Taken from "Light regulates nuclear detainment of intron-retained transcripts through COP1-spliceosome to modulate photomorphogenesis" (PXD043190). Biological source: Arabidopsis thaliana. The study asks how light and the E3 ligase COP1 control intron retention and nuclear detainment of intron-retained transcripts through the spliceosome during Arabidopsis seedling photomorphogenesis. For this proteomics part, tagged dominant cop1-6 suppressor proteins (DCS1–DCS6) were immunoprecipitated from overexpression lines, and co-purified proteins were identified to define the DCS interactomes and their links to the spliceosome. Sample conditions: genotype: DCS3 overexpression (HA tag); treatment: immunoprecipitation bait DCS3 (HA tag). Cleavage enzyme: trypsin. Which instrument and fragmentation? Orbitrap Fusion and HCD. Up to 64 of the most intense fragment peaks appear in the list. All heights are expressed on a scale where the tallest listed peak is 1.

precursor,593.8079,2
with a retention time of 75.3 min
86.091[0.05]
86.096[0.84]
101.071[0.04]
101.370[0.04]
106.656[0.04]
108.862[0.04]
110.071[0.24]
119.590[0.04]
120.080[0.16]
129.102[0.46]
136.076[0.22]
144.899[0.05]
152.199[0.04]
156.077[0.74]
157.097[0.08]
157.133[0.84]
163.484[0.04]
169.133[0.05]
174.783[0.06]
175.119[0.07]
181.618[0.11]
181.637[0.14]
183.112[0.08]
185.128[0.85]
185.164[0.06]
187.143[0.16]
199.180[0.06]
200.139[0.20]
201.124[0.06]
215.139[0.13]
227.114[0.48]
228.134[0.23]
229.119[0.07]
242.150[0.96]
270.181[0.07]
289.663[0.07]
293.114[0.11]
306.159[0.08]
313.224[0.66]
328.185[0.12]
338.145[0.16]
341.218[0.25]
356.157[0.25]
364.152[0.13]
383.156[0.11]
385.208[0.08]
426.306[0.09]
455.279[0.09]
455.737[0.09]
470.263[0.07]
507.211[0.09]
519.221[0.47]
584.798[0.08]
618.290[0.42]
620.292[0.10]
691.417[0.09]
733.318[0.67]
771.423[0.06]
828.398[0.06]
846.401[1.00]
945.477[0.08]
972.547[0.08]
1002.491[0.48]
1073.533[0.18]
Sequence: LAGVLDVYEAH 99%
Modifications: none
Molecular formula: C54H83N13O17
Organism: Arabidopsis thaliana
Measured neutral mass: 1185.601 Da
Peptide ends: one end was not made by the enzyme
Annotated peaks: 846.401 is y7; 242.150 is b3; 185.128 is b2; 86.096 is immonium L/I; 157.133 is a2; 156.077 is y1; 733.318 is y6; 313.224 is a4; 1002.491 is y9; 227.114 is y2; 519.221 is y4; 129.102 is int GV-CO; 618.290 is y5; 356.157 is y3; 341.218 is b4; 110.071 is immonium H; 228.134 is int AGV; 136.076 is immonium Y; 1073.533 is y10; 338.145 is y3-H2O; 364.152 is int YEA; 328.185 is int VLD; 293.114 is int YE; 507.211 is int DVYE; 945.477 is y8; 157.097 is int GV; 584.798 is p-H2O 2+; 385.208 is int GVLD; 229.119 is int LD; 270.181 is int GVL; 201.124 is int LD-CO; 828.398 is y7-H2O